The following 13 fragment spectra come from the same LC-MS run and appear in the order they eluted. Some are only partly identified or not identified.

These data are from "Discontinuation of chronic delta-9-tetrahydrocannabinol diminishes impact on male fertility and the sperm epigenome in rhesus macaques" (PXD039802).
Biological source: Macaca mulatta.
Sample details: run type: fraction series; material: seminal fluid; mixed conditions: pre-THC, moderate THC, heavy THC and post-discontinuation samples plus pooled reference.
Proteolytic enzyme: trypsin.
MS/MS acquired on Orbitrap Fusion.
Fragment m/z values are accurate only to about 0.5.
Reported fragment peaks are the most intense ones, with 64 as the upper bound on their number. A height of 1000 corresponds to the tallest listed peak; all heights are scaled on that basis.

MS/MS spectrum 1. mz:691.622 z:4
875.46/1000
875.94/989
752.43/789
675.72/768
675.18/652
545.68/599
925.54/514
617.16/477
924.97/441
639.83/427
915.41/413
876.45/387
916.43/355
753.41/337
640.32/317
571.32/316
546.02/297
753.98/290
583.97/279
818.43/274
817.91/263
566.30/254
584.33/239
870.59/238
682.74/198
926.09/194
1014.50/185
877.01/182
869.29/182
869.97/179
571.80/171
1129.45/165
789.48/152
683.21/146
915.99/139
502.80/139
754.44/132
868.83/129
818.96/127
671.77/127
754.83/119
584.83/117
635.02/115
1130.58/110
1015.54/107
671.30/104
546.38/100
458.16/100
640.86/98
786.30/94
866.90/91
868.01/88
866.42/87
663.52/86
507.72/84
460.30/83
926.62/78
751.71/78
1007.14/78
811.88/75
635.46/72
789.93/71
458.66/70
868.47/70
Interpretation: [+304.2071]-FNWYVN[+0.9840]GAEVHHAQTK[+304.2071]PR, probability 95%
Marked peaks: y7^2 571.32 | y8^2 639.83 | y10^2 753.98 | y11^2 789.48 | y12^2 818.43 | y12^3 545.68 | y13^2 875.46 | y14^2 924.97 | y14^3 617.16 | b2 566.30 | b3 752.43 | b4 915.41 | b5 1014.50 | b6 1129.45 | b11^2 811.88 | b13^2 or y14-18^2 915.99 | b3 13C 753.41 | b5 13C 1015.54 | b6 13C 1130.58

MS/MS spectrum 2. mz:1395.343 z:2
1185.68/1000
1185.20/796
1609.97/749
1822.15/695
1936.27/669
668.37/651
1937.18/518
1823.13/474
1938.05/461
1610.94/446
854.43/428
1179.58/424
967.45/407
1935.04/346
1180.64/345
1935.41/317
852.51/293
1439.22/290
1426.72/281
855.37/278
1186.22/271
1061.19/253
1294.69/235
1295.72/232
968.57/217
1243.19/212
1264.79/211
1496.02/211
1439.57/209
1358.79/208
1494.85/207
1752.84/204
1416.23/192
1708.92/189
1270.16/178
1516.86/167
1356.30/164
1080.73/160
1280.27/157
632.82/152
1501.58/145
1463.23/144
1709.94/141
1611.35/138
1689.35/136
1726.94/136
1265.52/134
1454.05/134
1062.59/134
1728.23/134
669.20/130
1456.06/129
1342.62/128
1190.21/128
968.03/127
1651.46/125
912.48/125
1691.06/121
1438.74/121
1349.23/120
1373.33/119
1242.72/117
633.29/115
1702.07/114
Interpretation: [+304.2071]-DK[+304.2071]PLK[+304.2071]DVIIADC[+57.0215]GK[+304.2071] with an M+1 precursor, probability 99%
Marked peaks: y3 668.37 | y5 854.43 | y6 967.45 | y7 1080.73 | y8 1179.58 | y9 1294.69 | y10 1726.94 | y13^2 1185.68 | b2 852.51 | b5 1494.85 | b6 1609.97 | b8 1822.15 | b9 1935.41 | b11^2 1061.19 | b7-18 1691.06 | b4 or y7-18 1062.59 | b7 or y10-18 1708.92 | y3 13C 669.20 | y5 13C 855.37 | y8 13C 1180.64 | y9 13C 1295.72 | b5 13C 1496.02 | b6 13C 1610.94 | b8 13C 1823.13

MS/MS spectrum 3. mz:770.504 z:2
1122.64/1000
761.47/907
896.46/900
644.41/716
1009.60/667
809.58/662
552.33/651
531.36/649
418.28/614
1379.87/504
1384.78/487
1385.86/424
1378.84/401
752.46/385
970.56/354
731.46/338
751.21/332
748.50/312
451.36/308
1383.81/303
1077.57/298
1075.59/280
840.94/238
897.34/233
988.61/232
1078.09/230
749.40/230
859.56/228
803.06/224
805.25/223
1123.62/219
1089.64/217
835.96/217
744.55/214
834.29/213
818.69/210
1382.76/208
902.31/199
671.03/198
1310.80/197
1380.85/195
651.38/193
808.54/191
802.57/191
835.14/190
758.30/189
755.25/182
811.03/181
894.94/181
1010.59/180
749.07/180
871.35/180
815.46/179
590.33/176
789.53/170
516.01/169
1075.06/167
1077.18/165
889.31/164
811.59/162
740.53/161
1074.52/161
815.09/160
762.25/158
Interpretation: [+304.2071]-IILSGTVTK[+304.2071], probability 99%
Marked peaks: y1 451.36 | y2 552.33 | y3 651.38 | y4 752.46 | y5 809.58 | y6 896.46 | y7 1009.60 | y8 1122.64 | b1 418.28 | b2 531.36 | b3 644.41 | b4 731.46 | b7 988.61 | b8 1089.64 | b7-18 970.56 | prec-18^2 761.47 | y6 13C 897.34 | y7 13C 1010.59 | y8 13C 1123.62

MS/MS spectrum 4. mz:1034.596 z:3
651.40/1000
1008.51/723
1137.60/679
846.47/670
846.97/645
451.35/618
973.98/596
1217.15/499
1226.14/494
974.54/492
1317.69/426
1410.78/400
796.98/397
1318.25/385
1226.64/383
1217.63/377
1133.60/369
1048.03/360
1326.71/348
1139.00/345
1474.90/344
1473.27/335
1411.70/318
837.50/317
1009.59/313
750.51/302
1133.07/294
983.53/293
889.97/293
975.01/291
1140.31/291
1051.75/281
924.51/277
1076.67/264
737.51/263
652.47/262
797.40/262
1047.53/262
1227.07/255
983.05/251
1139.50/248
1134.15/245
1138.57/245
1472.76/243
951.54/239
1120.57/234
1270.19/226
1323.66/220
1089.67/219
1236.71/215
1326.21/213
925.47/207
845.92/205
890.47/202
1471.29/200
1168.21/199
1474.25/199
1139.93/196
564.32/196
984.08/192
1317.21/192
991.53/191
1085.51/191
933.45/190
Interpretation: [+304.2071]-K[+304.2071]SPIFGPQEVSSVEGNSVSIK[+304.2071], probability 99%
Marked peaks: y1 451.35 | y2 564.32 | y3 651.40 | y4 750.51 | y5 837.50 | y6 951.54 | y7 1008.51 | y8 1137.60 | y9 1236.71 | y10 1323.66 | y11 1410.78 | y19^2 1139.50 | b1 737.51 | b9^2 796.98 | b10^2 846.47 | b11^2 889.97 | b13^2 983.53 | b14^2 1048.03 | b16^2 1133.60 | b18^2 1226.14 | b19^2 1270.19 | b20^2 1326.71 | y7-17 991.53 | y8-17 1120.57 | b12-18^2 924.51 | b18-18^2 1217.15 | b20-18^2 1317.21 | b12^2 or y6-18 933.45 | y3 13C 652.47 | y7 13C 1009.59 | y8 13C 1138.57 | y11 13C 1411.70

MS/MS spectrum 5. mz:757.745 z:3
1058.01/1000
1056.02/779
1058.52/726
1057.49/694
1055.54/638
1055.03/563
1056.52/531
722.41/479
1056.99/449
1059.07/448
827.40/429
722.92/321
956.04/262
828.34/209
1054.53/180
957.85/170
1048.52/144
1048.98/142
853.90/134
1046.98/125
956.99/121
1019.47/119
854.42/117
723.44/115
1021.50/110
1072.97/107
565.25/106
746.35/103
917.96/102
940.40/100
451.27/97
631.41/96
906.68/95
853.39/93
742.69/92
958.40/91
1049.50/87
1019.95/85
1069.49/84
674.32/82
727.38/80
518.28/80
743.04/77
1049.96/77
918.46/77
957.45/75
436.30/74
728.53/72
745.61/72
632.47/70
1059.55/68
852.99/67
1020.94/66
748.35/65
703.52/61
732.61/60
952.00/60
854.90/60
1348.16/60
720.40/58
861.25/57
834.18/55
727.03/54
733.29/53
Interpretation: [+304.2071]-MEFDIC[+57.0215]YTSVLK[+304.2071]R with an M+1 precursor, probability 65%
Marked peaks: y3 720.40 | y5 906.68 | y9^2 722.41 | y11^2 853.90 | y12^2 917.96 | b1 436.30 | b2 565.25 | b4 827.40 | b5 940.40 | b12^2 1048.52 | y3-17 703.52 | b4 13C 828.34

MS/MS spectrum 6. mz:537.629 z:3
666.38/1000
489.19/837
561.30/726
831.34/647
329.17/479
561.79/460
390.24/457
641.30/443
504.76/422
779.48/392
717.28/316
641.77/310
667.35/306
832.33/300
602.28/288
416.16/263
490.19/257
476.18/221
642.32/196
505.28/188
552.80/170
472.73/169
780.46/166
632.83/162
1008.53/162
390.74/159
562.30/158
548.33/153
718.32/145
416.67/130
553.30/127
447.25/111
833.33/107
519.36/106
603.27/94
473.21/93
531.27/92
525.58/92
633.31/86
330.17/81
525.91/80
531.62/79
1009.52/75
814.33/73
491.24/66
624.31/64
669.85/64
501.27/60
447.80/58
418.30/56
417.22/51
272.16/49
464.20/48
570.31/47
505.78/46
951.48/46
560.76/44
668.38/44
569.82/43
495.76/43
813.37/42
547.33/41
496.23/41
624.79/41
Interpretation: [+304.2071]-LTFINDLC[+57.0215]GPR with an M+1 precursor, probability 99%
Marked peaks: y2 272.16 | y3 329.17 | y4 489.19 | y5 602.28 | y6 717.28 | y7 831.34 | y7^2 416.16 | y8^2 472.73 | b1 418.30 | b2 519.36 | b3 666.38 | b4 779.48 | b5^2 447.25 | b6 1008.53 | b6^2 504.76 | b7^2 561.30 | b8^2 641.30 | b9^2 669.85 | y7-18 813.37 | y7-17 814.33 | b2-18 501.27 | b6-18^2 495.76 | a1 390.24 | prec-18^3 531.27 | y4 13C 490.19 | y5 13C 603.27 | b3 13C 667.35 | b4 13C 780.46 | y7 13C 832.33 | b6 13C 1009.52

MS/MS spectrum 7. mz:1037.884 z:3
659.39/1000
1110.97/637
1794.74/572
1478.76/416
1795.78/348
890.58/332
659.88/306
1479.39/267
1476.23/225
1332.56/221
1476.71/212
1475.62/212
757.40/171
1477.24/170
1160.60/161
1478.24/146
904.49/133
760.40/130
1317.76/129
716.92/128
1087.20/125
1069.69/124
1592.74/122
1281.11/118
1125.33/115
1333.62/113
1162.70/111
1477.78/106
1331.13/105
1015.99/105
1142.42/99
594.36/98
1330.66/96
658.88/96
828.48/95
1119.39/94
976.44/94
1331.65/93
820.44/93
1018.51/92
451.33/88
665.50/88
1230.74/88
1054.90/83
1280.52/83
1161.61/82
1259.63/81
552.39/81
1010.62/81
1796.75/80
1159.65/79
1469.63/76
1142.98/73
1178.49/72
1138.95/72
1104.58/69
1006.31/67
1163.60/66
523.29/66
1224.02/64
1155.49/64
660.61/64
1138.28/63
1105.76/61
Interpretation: [+304.2071]-FAAYFQQGDMESN[+0.9840]GK[+304.2071]YITK[+304.2071], probability 99%
Marked peaks: y1 451.33 | y2 552.39 | y3 665.50 | y4 828.48 | y6 1317.76 | y6^2 659.39 | y7^2 716.92 | y8^2 760.40 | y10^2 890.58 | y12^2 976.44 | y14^2 1104.58 | y15^2 1178.49 | y16^2 1259.63 | y18^2 1330.66 | b2 523.29 | b3 594.36 | b4 757.40 | b5 904.49 | b7 1160.60 | b9 1332.56 | b11 1592.74 | b13 1794.74 | b15^2 1142.42 | b16^2 1224.02 | b17^2 1281.11 | b7 13C 1161.61 | b9 13C 1333.62 | b13 13C 1795.78

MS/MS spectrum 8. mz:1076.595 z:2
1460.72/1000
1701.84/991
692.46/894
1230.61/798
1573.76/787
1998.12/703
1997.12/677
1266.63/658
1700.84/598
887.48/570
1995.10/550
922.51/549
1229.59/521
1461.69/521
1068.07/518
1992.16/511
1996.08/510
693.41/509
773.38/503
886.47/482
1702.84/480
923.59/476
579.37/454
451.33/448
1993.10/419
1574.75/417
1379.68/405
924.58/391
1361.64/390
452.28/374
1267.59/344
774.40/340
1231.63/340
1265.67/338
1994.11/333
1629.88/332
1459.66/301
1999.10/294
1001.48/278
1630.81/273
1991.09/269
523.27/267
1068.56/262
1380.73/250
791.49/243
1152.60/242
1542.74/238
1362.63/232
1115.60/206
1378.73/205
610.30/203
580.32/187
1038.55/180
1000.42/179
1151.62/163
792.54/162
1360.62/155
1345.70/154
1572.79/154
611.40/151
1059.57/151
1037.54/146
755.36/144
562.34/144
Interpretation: [+304.2071]-FASYINN[+0.9840]DMVLQK[+304.2071], probability 50%; [+304.2071]-FASYIN[+0.9840]NDMVLQK[+304.2071], probability 30%; [+304.2071]-FASYINNDMVLQK[+304.2071] with an M+1 precursor, probability 10%
Marked peaks, taking the likeliest candidate: y1 451.33 | y2 579.37 | y3 692.46 | y4 791.49 | y5 922.51 | y6 1037.54 | y7 1152.60 | y8 1266.63 | y9 1379.68 | y10 1542.74 | y11 1629.88 | y12 1700.84 | b2 523.27 | b3 610.30 | b4 773.38 | b5 886.47 | b6 1000.42 | b7 1115.60 | b8 1230.61 | b9 1361.64 | b10 1460.72 | b11 1573.76 | b12 1701.84 | y2-17 562.34 | b4-18 755.36 | prec-17^2 1068.56 | y2 13C 580.32 | y3 13C 693.41 | b8 13C 1231.63 | y8 13C 1267.59 | b9 13C 1362.63 | y9 13C 1380.73 | b10 13C 1461.69 | b11 13C 1574.75 | y11 13C 1630.81 | b12 13C 1702.84

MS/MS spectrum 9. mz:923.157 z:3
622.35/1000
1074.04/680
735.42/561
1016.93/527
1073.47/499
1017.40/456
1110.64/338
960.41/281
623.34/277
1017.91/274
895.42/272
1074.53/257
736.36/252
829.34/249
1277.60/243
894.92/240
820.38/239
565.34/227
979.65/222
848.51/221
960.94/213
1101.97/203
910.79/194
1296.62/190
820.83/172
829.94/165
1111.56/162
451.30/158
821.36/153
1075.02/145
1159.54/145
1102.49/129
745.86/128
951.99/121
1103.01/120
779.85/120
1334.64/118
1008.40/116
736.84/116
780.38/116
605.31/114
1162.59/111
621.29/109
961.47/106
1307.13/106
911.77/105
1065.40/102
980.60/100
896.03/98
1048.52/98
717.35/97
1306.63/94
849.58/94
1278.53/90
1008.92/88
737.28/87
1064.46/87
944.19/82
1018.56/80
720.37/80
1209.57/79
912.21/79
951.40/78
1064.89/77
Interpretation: [+304.2071]-QTWTVQNN[+0.9840]GHSVMMLLGNK[+304.2071], probability 95%
Marked peaks: y1 451.30 | y2 565.34 | y3 622.35 | y4 735.42 | y5 848.51 | y6 979.65 | y7 1110.64 | y8 1209.57 | y9 1296.62 | y11^2 745.86 | b3 720.37 | b6 1048.52 | b7 1162.59 | b8 1277.60 | b9 1334.64 | b11^2 779.85 | b12^2 829.34 | b13^2 895.42 | b14^2 960.41 | b15^2 1016.93 | b16^2 1074.04 | b17^2 1101.97 | b12-18^2 820.38 | b14-18^2 951.40 | b16-18^2 1064.46 | y3-17 or y8^2 605.31 | y10^2 or y4-18 717.35 | b10^2 or y11-18^2 736.84 | y3 13C 623.34 | y5 13C 849.58 | y6 13C 980.60 | y7 13C 1111.56 | b8 13C 1278.53

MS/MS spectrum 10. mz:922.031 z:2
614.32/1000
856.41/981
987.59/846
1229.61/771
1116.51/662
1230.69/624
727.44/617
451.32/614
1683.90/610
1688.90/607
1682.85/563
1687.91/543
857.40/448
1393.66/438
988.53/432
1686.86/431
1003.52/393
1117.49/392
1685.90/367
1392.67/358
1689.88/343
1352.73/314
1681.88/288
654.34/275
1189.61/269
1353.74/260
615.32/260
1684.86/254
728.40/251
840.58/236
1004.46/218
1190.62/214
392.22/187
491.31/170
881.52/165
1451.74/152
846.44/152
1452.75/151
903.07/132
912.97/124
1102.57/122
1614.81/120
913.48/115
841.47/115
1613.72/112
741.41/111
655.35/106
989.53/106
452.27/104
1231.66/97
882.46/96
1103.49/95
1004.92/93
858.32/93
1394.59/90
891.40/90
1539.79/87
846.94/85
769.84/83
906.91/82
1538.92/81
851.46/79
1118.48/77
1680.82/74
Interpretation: [+304.2071]-SVYSDFLLYK[+304.2071], probability 99%
Marked peaks: y1 451.32 | y2 614.32 | y3 727.44 | y4 840.58 | y5 987.59 | y6 1102.57 | y7 1189.61 | y8 1352.73 | y9 1451.74 | b1 392.22 | b2 491.31 | b3 654.34 | b4 741.41 | b5 856.41 | b6 1003.52 | b7 1116.51 | b8 1229.61 | b9 1392.67 | prec-18^2 912.97 | y1 13C 452.27 | y2 13C 615.32 | b3 13C 655.35 | y3 13C 728.40 | y4 13C 841.47 | b5 13C 857.40 | y5 13C 988.53 | b6 13C 1004.46 | y6 13C 1103.49 | b7 13C 1117.49 | y7 13C 1190.62 | b8 13C 1230.69 | y8 13C 1353.74 | y9 13C 1452.75

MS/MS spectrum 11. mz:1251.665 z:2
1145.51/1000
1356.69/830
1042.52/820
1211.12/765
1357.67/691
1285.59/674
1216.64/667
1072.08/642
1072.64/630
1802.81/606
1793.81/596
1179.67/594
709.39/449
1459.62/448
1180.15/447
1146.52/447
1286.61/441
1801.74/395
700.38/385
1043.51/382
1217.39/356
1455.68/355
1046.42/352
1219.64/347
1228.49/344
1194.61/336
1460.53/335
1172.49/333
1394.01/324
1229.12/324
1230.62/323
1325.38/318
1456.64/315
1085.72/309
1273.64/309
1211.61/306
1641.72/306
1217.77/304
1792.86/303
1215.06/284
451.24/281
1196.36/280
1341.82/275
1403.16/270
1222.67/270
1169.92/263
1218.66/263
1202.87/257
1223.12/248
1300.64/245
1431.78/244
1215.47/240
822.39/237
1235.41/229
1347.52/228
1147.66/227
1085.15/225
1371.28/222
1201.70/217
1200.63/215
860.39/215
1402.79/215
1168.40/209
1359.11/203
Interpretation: [+304.2071]-GPQIC[+57.0215]WVAGWGYIEEK[+304.2071] with an M+1 precursor, probability 99%
Marked peaks: y1 451.24 | y3 709.39 | y4 822.39 | y6 1042.52 | y7 1228.49 | y8 1285.59 | y9 1356.69 | y10 1455.68 | y11 1641.72 | y12 1801.74 | b4 700.38 | b5 860.39 | b6 1046.42 | b7 1145.51 | b8 1216.64 | b9 1273.64 | b10 1459.62 | b13 1792.86 | y6 13C 1043.51 | b7 13C 1146.52 | y8 13C 1286.61 | y9 13C 1357.67 | y10 13C 1456.64 | b10 13C 1460.53

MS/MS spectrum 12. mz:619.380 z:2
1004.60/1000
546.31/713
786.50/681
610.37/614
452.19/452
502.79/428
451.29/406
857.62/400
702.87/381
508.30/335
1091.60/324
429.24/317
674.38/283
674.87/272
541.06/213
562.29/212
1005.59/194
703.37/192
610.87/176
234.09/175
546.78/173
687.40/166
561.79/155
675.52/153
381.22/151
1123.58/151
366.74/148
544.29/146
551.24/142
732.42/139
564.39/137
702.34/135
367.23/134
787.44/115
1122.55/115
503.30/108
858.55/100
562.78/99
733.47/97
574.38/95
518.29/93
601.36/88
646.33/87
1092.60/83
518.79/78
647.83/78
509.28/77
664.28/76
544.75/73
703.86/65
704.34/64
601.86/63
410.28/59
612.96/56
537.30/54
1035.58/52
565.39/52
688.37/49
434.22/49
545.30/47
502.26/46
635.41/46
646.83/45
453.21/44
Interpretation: [+304.2071]-GLVLVAFSQ, probability 99%
Marked peaks: y2 234.09 | y3 381.22 | y4 452.19 | y5 551.24 | y6 664.28 | b3 574.38 | b4 687.40 | b5 786.50 | b6 857.62 | b7 1004.60 | b8 1091.60 | y4-18 434.22 | y6-18 646.33 | a3 546.31 | prec-18^2 610.37 | y4 13C 453.21 | b4 13C 688.37 | b5 13C 787.44 | b6 13C 858.55 | b7 13C 1005.59 | b8 13C 1092.60

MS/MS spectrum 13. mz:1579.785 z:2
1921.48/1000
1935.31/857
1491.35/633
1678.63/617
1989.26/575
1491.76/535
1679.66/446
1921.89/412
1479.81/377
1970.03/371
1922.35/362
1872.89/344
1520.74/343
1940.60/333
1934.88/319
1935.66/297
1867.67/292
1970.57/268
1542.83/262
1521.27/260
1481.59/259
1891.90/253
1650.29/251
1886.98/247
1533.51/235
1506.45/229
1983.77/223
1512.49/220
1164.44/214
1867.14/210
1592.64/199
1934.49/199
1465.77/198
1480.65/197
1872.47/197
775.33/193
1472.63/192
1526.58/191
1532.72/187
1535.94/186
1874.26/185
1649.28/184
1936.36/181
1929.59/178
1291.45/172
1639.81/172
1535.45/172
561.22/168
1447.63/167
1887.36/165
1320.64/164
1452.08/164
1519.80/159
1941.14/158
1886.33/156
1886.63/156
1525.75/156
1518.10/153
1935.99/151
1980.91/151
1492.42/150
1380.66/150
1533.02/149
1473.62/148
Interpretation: [+304.2071]-LFGPTSSLC[+57.0215]LVSGSGVQWSDTLPEC[+57.0215]R with an M+1 precursor, probability 60%
Marked peaks: y4 561.22 | y6 775.33 | y10 1291.45 | y12 1447.63 | y15 1678.63 | b10 1380.66 | b11 1479.81 | b16 1867.14 | b11 13C 1480.65 | y15 13C 1679.66